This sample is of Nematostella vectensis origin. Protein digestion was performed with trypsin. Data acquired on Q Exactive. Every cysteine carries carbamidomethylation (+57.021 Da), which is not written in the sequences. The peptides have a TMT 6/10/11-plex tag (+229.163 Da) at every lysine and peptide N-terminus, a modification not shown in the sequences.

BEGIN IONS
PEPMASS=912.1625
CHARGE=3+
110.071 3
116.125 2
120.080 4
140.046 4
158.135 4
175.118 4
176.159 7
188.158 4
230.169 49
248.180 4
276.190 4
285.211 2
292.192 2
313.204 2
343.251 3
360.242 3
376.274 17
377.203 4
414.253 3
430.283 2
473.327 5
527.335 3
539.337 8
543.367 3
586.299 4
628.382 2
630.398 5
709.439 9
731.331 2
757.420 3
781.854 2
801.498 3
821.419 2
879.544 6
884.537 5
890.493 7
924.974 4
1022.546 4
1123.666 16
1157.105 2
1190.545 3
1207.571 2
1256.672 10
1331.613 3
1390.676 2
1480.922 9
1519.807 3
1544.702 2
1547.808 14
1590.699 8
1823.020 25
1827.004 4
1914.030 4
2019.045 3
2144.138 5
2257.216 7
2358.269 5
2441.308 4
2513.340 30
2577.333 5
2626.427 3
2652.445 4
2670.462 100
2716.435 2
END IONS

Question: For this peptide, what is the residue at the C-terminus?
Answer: K = lysine.

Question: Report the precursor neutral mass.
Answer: By the relation M = (m/z − 1.00728) × 3, M is 2733.466 Da.

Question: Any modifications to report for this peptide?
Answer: Yes. Modification list: oxidation on M1.

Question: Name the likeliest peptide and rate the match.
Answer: M[Oxidation]TITESGCEKPFGLGLYK, high

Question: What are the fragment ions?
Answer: imm(F) 120.080, tag ion 230.169, y1 376.274, b1 377.203, b2-CH4SO 414.253, b3-CH4SO 527.335, y2 539.337, b4-CH4SO 628.382, y4 709.439, b5-CH4SO 757.420, b5 821.419, y6 879.544, y8 1123.666, b9-CH4SO 1190.545, y9 1480.922, b10-CH4SO 1547.808, y12 1827.004, y13 1914.030, b15-CH4SO 2019.045, y15 2144.138, y16 2257.216, y17 2358.269

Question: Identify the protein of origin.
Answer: Uncharacterized protein (NEMVEDRAFT_v1g224395, A7TA59), residues 67 to 84.

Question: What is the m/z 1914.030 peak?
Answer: The ion y13 gives the peak at m/z 1914.030; it corresponds to the last 13 residues (SGCEKPFGLGLYK), charge 1+.